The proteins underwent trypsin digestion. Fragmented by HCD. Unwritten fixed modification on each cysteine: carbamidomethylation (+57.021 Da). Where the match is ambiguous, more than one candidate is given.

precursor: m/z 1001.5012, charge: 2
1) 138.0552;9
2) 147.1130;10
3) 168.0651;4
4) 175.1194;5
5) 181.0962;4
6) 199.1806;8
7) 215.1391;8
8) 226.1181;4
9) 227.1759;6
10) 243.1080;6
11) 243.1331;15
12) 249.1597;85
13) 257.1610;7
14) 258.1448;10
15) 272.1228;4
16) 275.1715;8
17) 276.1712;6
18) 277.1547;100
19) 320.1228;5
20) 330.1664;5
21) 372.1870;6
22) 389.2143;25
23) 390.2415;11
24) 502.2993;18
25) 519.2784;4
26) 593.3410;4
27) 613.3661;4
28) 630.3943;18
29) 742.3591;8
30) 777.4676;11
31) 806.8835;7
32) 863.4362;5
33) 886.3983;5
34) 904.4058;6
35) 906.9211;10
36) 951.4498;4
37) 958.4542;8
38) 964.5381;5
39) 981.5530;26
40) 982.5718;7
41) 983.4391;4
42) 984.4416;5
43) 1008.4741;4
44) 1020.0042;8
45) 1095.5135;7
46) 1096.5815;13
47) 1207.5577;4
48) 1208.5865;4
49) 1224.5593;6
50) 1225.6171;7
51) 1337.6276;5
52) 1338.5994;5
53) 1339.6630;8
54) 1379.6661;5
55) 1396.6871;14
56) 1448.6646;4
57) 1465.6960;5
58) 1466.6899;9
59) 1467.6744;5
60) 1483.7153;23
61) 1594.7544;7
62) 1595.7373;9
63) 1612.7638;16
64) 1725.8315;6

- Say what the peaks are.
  [(147.1130, "y1"), (275.1715, "y2"), (389.2143, "y3"), (502.2993, "y4"), (630.3943, "y5"), (777.4676, "y6"), (981.5530, "y8"), (1096.5815, "y9"), (1225.6171, "y10"), (1339.6630, "y11"), (1396.6871, "y12"), (1483.7153, "y13"), (742.3591, "y13++"), (1612.7638, "y14"), (806.8835, "y14++"), (1725.8315, "y15"), (277.1547, "b2"), (390.2415, "b3"), (519.2784, "b4"), (257.1610, "y2-H2O"), (258.1448, "y2-NH3"), (372.1870, "y3-NH3"), (613.3661, "y5-NH3"), (1208.5865, "y10-NH3"), (1379.6661, "y12-NH3"), (1465.6960, "y13-H2O"), (1466.6899, "y13-NH3"), (1594.7544, "y14-H2O"), (1595.7373, "y14-NH3"), (249.1597, "a2"), (199.1806, "int(LI-CO)"), (215.1391, "int(IE-CO)"), (227.1759, "int(LI)"), (243.1080, "int(NQ)"), (243.1331, "int(IE)"), (276.1712, "int(FK)"), (320.1228, "int(DGF)"), (330.1664, "int(IES)")]

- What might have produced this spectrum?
  YLIESGNEDGFFKINQK (0.99)

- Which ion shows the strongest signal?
  Assignment for m/z 277.1547: b2, i.e. the first 2 residues (YL), charge 1+.